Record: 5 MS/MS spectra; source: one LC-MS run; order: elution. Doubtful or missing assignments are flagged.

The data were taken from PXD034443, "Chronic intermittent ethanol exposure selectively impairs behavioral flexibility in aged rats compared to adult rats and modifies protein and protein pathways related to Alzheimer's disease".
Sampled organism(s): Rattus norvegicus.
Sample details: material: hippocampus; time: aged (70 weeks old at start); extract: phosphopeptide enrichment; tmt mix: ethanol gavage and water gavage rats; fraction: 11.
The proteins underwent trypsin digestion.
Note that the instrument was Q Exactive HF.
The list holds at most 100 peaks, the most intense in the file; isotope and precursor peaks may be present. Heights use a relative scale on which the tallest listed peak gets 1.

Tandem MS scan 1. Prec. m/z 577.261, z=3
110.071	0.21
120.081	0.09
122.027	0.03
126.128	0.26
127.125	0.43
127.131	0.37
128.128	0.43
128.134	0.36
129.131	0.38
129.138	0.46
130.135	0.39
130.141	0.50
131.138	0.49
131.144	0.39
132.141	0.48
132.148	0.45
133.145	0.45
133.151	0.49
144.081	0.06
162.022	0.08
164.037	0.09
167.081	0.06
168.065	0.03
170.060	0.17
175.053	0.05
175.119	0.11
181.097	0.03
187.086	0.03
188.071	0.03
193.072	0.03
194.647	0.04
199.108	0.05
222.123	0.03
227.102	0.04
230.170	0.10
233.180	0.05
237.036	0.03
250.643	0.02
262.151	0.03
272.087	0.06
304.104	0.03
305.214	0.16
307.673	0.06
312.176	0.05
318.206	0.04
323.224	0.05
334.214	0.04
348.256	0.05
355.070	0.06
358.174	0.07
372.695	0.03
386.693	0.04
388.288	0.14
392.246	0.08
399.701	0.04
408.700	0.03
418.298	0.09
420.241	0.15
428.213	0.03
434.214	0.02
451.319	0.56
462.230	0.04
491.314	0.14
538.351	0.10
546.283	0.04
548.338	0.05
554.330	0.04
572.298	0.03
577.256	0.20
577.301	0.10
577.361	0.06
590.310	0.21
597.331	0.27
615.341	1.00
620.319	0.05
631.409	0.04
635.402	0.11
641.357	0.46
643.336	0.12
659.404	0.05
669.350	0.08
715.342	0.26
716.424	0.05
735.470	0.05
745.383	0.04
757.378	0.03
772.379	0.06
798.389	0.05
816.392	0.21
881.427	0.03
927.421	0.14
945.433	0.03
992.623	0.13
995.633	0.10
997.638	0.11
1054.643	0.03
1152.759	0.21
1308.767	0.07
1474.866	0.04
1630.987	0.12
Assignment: (tmtpro)-SRS(ph)S(ph)DIVSC(cam)VR
Certainty: 85%
Not ruled out: another sequence or form (confidence 15%)
Explained peaks: reporter = 126.128; reporter = 127.125; reporter = 127.131; reporter = 128.128; reporter = 128.134; reporter = 129.131; reporter = 129.138; reporter = 130.135; reporter = 130.141; reporter = 131.138; reporter = 131.144; reporter = 132.141; reporter = 132.148; reporter = 133.145; reporter = 133.151; y1 = 175.119; whole tag = 305.214; b3^2+ = 358.174; b1 = 392.246; y3 = 434.214; b2 = 548.338; precursor^3+ = 577.256; y5 = 620.319; b3 = 715.342

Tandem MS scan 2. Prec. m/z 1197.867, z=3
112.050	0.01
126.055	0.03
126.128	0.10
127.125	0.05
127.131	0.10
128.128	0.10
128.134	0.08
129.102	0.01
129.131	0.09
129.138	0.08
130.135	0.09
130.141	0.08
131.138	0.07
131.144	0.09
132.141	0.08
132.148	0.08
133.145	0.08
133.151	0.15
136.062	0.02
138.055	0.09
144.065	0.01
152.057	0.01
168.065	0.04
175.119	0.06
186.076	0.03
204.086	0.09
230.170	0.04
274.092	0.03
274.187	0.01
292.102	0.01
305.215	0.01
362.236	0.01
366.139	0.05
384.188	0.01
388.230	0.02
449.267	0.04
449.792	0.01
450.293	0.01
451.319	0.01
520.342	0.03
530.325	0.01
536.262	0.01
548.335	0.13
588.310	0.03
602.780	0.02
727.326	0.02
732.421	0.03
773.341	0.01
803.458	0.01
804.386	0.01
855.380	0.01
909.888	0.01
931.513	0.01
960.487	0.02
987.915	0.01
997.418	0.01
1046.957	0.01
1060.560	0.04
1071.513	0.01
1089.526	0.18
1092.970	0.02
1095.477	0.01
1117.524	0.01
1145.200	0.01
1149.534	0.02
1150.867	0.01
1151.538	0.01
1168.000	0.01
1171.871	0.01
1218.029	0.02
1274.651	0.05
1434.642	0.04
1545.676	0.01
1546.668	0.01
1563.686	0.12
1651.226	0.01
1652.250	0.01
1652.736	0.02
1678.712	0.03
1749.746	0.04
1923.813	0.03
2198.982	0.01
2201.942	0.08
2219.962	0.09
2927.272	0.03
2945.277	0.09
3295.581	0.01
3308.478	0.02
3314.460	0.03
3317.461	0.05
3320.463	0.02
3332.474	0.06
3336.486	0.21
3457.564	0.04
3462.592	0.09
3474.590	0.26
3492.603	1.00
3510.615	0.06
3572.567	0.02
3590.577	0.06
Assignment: (tmtpro)-GSVPSAQEVDQVSSS(ph)ADETEDERSEAENVR
Certainty: 60%
Not ruled out: (tmtpro)-GSVPSAQEVDQVS(ph)SSADETEDERSEAENVR (confidence 35%)
Explained peaks for the first candidate: reporter = 126.128; reporter = 127.125; reporter = 127.131; reporter = 128.128; reporter = 128.134; reporter = 129.131; reporter = 129.138; reporter = 130.135; reporter = 130.141; reporter = 131.138; reporter = 131.144; reporter = 132.141; reporter = 132.148; reporter = 133.145; reporter = 133.151; y1 = 175.119; y2 = 274.187; whole tag = 305.215; b1 = 362.236; internal-PSAQ = 384.188; y3 = 388.230; b2 = 449.267; a3 = 520.342; b3-H2O = 530.325; y9-H2O^2+ = 536.262; b3 = 548.335; y5 = 588.310; y10^2+ = 602.780; b5 = 732.421; y13-H2O^2+ = 773.341; b6 = 803.458; y7 = 804.386; y16-H3PO4^2+ = 909.888; b7 = 931.513; y8 = 960.487; b8 = 1060.560; y9-H2O = 1071.513; y9 = 1089.526; y21-H3PO4^2+ = 1168.000; b10 = 1274.651; y12 = 1434.642; y13-H2O = 1545.676; y13-NH3 = 1546.668; y13 = 1563.686; y14 = 1678.712; y15 = 1749.746; y20-H3PO4 = 2219.962

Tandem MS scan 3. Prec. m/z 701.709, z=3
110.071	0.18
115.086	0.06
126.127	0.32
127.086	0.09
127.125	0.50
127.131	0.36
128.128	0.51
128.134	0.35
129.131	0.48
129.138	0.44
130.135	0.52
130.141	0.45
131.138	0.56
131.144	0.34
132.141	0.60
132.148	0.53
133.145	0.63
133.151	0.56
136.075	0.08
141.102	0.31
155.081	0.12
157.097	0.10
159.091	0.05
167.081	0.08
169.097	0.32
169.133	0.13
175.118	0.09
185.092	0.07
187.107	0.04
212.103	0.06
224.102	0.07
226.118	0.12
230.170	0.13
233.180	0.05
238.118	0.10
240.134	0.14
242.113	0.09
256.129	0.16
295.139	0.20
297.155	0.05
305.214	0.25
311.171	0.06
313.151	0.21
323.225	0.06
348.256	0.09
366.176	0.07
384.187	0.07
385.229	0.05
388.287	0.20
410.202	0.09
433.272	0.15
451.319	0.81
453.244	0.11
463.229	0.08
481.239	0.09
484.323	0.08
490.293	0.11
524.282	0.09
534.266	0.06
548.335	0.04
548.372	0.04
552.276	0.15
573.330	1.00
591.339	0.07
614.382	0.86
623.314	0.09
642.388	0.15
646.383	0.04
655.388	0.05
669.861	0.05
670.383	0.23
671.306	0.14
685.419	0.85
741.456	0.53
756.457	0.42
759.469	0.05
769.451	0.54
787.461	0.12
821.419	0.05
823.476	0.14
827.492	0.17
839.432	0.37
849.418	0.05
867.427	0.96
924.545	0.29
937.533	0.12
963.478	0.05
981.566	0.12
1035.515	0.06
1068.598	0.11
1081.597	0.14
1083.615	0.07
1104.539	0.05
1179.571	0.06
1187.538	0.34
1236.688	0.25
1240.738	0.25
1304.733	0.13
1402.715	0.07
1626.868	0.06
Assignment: (tmtpro)-QGT(ph)PVPASGPAAAYK(tmtpro)
Certainty: 99%
Explained peaks: reporter = 126.127; internal-GP-CO = 127.086; reporter = 127.125; reporter = 127.131; reporter = 128.128; reporter = 128.134; reporter = 129.131; reporter = 129.138; reporter = 130.135; reporter = 130.141; reporter = 131.138; reporter = 131.144; reporter = 132.141; reporter = 132.148; reporter = 133.145; reporter = 133.151; imm Y = 136.075; internal-PA-CO = 141.102; internal-GP = 155.081; internal-PA = 169.097; internal-SGP-H2O = 224.102; internal-GPA = 226.118; internal-PAS-H2O = 238.118; internal-PAA = 240.134; internal-SGP = 242.113; internal-PAS = 256.129; internal-GPAA = 297.155; whole tag = 305.214; internal-PAAA = 311.171; internal-PASG = 313.151; internal-PASGP = 410.202; b1 = 433.272; y1 = 451.319; internal-PASGPA = 481.239; b2 = 490.293; b3-H3PO4 = 573.330; y2 = 614.382; b4-H3PO4 = 670.383; b3 = 671.306; y3 = 685.419; y4 = 756.457; b5-H3PO4 = 769.451; y5 = 827.492; a5 = 839.432; b5-H2O = 849.418; b5 = 867.427; y6 = 924.545; b7-H3PO4 = 937.533; y7 = 981.566; b7 = 1035.515; y8 = 1068.598; b9-H3PO4 = 1081.597; b8-H2O = 1104.539; b9 = 1179.571; y10 = 1236.688

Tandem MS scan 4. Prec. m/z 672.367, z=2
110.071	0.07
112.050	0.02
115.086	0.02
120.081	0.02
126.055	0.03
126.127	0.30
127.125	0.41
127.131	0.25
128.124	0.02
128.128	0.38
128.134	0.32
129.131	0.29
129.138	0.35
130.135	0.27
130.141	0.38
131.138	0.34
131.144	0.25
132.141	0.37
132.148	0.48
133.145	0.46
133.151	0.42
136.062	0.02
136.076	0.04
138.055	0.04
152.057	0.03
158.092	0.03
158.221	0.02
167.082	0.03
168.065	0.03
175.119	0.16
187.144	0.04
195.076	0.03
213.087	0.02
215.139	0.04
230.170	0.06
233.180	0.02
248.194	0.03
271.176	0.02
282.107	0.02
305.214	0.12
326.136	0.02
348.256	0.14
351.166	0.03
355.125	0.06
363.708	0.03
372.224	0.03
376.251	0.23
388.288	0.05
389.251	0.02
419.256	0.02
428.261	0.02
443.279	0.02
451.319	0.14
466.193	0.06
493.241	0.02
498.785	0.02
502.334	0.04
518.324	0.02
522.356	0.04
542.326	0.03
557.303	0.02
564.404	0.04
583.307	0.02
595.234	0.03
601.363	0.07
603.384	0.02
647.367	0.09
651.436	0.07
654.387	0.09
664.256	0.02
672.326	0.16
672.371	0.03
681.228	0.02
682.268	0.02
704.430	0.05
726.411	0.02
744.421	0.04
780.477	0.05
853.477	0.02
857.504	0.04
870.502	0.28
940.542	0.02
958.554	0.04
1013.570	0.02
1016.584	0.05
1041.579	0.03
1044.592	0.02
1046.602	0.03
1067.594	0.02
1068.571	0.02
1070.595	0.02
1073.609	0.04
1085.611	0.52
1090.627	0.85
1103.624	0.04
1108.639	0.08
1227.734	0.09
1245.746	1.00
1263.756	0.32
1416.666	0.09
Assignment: (tmtpro)-APS(ph)TTLTLR
Certainty: 98%
Explained peaks: reporter = 126.127; reporter = 127.125; reporter = 127.131; reporter = 128.124; reporter = 128.128; reporter = 128.134; reporter = 129.131; reporter = 129.138; reporter = 130.135; reporter = 130.141; reporter = 131.138; reporter = 131.144; reporter = 132.141; reporter = 132.148; reporter = 133.145; reporter = 133.151; y1-NH3 = 158.092; y1 = 175.119; y2-NH3 = 271.176; whole tag = 305.214; a1 = 348.256; y3-NH3 = 372.224; b1 = 376.251; y3 = 389.251; y4 = 502.334; b3-H3PO4 = 542.326; y5 = 603.384; y6 = 704.430; b5-H3PO4 = 744.421; b6-H3PO4 = 857.504; y8-H3PO4 = 870.502; b7-H3PO4 = 958.554

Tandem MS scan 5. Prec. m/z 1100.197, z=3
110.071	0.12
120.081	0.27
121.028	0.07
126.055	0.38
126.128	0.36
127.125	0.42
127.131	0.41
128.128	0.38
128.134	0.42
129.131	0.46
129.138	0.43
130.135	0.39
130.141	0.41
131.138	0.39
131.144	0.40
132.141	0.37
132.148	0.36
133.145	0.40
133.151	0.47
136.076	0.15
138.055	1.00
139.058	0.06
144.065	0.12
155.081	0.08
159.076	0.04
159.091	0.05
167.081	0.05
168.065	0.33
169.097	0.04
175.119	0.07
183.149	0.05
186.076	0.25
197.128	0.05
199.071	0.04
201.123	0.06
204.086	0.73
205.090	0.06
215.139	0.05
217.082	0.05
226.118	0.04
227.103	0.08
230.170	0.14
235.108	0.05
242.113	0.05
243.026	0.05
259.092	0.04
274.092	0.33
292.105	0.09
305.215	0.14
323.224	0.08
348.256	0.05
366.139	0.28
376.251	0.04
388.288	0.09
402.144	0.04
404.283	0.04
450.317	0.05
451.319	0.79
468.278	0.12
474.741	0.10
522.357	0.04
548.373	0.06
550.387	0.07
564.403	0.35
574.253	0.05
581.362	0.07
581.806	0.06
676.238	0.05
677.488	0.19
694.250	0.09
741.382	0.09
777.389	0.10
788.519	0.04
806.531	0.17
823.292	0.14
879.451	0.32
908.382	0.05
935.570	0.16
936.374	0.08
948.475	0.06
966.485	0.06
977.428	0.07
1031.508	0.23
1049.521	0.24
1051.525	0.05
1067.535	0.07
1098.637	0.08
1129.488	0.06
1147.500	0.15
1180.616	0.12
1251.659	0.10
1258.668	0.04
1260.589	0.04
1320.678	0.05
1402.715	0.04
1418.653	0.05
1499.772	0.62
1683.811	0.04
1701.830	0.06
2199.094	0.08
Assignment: (tmtpro)-YLS(ph)NDSTLASFSEPGSC(cam)YEELLK(tmtpro)
Certainty: 99%
Explained peaks: imm F = 120.081; reporter = 126.128; reporter = 127.125; reporter = 127.131; reporter = 128.128; reporter = 128.134; reporter = 129.131; reporter = 129.138; reporter = 130.135; reporter = 130.141; reporter = 131.138; reporter = 131.144; reporter = 132.141; reporter = 132.148; reporter = 133.145; reporter = 133.151; imm Y = 136.076; internal-PGS = 242.113; whole tag = 305.215; internal-PGSC(cam) = 402.144; y1 = 451.319; b1 = 468.278; y2 = 564.403; b2 = 581.362; y3 = 677.488; internal-PGSC(cam)YE = 694.250; y10-H2O^2+ = 741.382; y4-H2O = 788.519; y4 = 806.531; b5-H3PO4 = 879.451; y5 = 935.570; b6-H3PO4 = 966.485; b5 = 977.428; y16^2+ = 1067.535; b7-H2O = 1147.500; b8-H3PO4 = 1180.616; b9-H3PO4 = 1251.659; y7 = 1258.668; b8-H2O = 1260.589; y9 = 1402.715; b10-H2O = 1418.653; y10 = 1499.772; b13-H3PO4 = 1701.830